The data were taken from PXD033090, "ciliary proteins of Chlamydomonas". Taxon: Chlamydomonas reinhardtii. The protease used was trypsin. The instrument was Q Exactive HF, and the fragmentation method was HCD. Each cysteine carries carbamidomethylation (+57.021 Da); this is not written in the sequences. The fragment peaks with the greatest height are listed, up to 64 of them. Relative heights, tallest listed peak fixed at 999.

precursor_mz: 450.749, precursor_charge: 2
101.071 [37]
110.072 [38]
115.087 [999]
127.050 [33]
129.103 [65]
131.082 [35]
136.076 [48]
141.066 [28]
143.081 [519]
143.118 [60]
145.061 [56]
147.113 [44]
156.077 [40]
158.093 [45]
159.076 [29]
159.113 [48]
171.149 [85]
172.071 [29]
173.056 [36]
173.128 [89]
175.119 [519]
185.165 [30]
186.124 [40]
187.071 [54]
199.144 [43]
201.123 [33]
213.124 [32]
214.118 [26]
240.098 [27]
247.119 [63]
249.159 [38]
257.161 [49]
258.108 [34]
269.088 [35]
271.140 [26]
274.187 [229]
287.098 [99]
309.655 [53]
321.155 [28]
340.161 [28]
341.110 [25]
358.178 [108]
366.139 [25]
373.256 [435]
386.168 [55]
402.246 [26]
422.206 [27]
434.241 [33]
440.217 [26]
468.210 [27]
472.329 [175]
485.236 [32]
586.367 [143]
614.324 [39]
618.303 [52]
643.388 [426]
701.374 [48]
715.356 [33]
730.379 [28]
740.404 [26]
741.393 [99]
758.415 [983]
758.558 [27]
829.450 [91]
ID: AAN[+0.9840]GNVVVR
Chance of being right: 99%
Close rivals: -
Elemental formula: C37H65N13O13 | Calculated mass: 899.4825 Da | Bonds covered: 8 of 8 | Species: Chlamydomonas reinhardtii | Precursor neutral mass: 899.483 Da | Residues whose order the peaks leave open: none
Annotation:
* 175.119 = y1+
* 274.187 = y2+
* 373.256 = y3+
* 472.329 = y4+
* 586.367 = y5+
* 643.388 = y6+
* 758.415 = y7+
* 829.450 = y8+
* 143.081 = b2+
* 258.108 = b3+
* 158.093 = y1-NH3+
* 257.161 = y2-NH3+
* 741.393 = y7-NH3+
* 240.098 = b3-H2O+
* 115.087 = a2+
* 145.061 = internal N[+0.9840]G-CO
* 159.076 = internal AN[+0.9840]-CO
* 171.149 = internal VV-CO
* 172.071 = internal GN
* 173.056 = internal N[+0.9840]G
* 186.124 = internal NV-CO
* 187.071 = internal AN[+0.9840]
* 199.144 = internal VV
* 214.118 = internal NV
* 271.140 = internal GNV
* 287.098 = internal N[+0.9840]GN
* 386.168 = internal N[+0.9840]GNV